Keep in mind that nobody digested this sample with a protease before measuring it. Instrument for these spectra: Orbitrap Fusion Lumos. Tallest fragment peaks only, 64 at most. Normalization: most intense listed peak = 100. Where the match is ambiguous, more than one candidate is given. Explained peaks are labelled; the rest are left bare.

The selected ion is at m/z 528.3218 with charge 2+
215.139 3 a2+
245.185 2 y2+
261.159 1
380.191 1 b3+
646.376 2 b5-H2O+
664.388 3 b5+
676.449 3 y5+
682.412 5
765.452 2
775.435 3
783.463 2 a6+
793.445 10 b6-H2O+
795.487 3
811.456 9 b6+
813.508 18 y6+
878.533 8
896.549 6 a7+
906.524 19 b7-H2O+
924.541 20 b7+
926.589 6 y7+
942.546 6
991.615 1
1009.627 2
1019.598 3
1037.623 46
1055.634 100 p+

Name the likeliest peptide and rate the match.
ELHRKFLL
Confidence: 0.99

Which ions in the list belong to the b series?
b3, b5, b6 and b7.

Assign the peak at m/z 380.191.
Ion b3+ is the peak at m/z 380.191: the first 3 residues (ELH), charge 1+.

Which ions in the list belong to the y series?
y2, y5, y6 and y7.

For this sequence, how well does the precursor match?
With a calculated m/z of 528.3217, the error comes to +0.3 ppm.